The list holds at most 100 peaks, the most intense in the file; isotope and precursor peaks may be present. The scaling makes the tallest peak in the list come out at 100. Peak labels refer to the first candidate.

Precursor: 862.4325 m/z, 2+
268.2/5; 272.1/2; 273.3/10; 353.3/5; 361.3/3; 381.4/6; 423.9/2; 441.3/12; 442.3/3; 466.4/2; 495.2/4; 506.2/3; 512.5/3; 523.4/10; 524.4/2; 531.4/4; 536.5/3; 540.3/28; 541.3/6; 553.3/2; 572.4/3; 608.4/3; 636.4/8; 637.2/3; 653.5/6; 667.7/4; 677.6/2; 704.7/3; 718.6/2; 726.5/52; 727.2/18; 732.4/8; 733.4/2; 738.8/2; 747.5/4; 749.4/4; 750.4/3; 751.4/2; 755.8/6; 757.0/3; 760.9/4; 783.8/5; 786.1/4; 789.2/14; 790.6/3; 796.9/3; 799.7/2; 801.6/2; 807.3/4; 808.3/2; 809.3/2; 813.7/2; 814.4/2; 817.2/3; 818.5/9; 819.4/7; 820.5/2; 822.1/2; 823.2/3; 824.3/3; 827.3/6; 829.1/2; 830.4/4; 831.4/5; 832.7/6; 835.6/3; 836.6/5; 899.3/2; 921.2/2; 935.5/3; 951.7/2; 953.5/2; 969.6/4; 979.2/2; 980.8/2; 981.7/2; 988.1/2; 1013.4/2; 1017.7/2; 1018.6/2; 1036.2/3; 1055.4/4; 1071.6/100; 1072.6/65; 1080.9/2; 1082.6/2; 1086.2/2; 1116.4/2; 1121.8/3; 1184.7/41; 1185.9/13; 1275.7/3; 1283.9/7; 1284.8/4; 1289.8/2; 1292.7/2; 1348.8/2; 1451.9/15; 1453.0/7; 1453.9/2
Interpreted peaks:
  273.3 b2+
  353.3 b3-NH3+
  441.3 b4+
  442.3 b4+ iso1
  512.5 a5+
  523.4 b5-NH3+
  524.4 b5-NH3+ iso1
  540.3 b5+
  541.3 b5+ iso1
  572.4 y4+
  636.4 b6-NH3+
  653.5 b6+
  726.5 y12++
  1071.6 y8+
  1072.6 y8+ iso1
  1184.7 y9+
  1185.9 y9+ iso1
  1283.9 y10+
  1284.8 y10+ iso1
  1289.8 b11+
  1451.9 y12+
Top hit: [Carbamidomethyl]-TNPAVIPIEC[Carbamidomethyl]HYPR
Estimated probability: 80%
Precursor neutral mass: 1722.850 Da

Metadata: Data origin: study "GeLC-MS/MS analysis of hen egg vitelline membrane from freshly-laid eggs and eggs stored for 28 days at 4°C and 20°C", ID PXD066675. The sample was sourced from Gallus gallus. Protein digestion was performed with trypsin. Analysis was carried out on LTQ Orbitrap Velos. Expect fragment mass errors of up to 0.5 m/z.